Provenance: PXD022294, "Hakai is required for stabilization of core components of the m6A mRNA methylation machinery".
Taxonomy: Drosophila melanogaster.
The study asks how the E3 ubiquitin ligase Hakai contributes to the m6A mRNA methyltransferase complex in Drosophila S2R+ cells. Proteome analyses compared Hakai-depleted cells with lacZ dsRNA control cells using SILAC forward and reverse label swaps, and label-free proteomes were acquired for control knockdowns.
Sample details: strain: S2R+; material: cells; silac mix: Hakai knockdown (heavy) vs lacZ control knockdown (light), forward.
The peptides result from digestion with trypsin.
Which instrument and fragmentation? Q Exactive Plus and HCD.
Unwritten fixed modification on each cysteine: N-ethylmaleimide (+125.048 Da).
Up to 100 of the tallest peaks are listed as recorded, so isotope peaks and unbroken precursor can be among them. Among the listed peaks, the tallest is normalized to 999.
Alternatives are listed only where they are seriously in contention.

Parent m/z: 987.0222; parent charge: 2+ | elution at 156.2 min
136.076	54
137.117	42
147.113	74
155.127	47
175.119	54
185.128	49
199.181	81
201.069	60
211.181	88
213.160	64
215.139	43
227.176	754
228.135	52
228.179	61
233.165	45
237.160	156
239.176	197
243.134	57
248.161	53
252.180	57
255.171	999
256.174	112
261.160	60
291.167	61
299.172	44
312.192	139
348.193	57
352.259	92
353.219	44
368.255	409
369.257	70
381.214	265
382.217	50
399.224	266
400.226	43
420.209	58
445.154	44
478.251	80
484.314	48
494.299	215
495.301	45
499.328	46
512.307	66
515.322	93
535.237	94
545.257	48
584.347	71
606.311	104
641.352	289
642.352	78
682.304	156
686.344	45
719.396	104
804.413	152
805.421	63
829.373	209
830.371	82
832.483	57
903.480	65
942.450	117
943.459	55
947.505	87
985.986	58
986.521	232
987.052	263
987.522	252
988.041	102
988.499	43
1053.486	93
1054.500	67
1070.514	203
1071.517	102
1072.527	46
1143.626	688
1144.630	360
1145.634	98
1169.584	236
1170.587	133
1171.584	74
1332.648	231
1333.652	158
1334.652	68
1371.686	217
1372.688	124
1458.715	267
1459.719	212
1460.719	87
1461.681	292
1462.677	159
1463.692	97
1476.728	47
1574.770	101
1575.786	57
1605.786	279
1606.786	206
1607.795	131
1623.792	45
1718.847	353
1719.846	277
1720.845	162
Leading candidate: [Acetyl]-IVIFSCPVDIIQTETK
ID confidence: 85%
Theoretical neutral mass: 1972.0227 Da
Precursor error: +3.6 ppm
Intensity explained: 44%
From protein: T-complex protein 1 subunit theta (CCT8, Q7K3J0)
Observed mass: 1972.030 Da
Matched peaks: {"255.171": "b2", "227.176": "a2", "1143.626": "y10", "368.255": "b3", "1144.630": "y10 iso1", "1605.786": "y13", "1458.715": "y12", "1371.686": "y11", "1459.719": "y12 iso1", "1606.786": "y13 iso1", "237.160": "b2-18", "1607.795": "y13 iso2", "1372.688": "y11 iso1", "256.174": "b2 iso1", "719.396": "y6", "606.311": "y5", "1145.634": "y10 iso2", "515.322": "b4", "1460.719": "y12 iso2", "947.505": "y8", "478.251": "y4", "147.113": "y1", "584.347": "b5-18", "369.257": "b3 iso1", "213.160": "internal VI", "228.179": "a2 iso1", "261.160": "internal IF", "348.193": "internal IFS", "832.483": "y7", "248.161": "y2", "233.165": "internal IF-28", "686.344": "y11(2+)"}